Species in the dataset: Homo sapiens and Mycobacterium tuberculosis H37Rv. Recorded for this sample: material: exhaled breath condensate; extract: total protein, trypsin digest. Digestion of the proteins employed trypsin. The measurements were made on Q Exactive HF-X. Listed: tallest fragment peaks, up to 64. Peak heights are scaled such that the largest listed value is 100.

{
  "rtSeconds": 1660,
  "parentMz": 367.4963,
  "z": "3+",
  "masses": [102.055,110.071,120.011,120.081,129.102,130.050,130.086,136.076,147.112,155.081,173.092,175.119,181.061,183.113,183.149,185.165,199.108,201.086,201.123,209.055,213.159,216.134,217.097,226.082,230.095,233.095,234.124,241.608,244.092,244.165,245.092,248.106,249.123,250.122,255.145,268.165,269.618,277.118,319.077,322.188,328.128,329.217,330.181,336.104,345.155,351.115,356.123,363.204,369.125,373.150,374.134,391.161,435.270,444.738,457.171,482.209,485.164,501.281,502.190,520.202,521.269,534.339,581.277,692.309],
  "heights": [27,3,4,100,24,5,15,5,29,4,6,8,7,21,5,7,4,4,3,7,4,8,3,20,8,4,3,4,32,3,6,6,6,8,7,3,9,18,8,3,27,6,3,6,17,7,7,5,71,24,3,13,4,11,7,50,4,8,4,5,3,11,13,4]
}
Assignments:
y1 +K: 147.112
y2 +C(cys): 369.125
y3 +L: 482.209
y3++: 241.608
y4 +V: 581.277
b2 +EN: 244.092
b3 +F: 391.161
b4 +E: 520.202
y1-H2O: 129.102
y1-NH3: 130.086
y2-H2O: 351.115
y3-NH3++: 233.095
y5-H2O: 692.309
b2-H2O: 226.082
b3-H2O: 373.150
b3-NH3: 374.134
b4-H2O: 502.190
a1: 102.055
int(VL-CO): 185.165
int(VL): 213.159
int(FE-CO): 249.123
int(FE): 277.118
int(LC(cys)): 336.104
imm F: 120.081
Peptide: ENFEVLC(cys)K
P(correct): 0.90
Elemental formula: C46H73N11O16S2; Error: -0.7 ppm; Matched intensity: 64%; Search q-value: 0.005; Source protein: Serotransferrin (TF, Q29443); Residues: 583-590; Measured neutral mass: 1099.467 Da; Residues the ladder does not order: E1-N2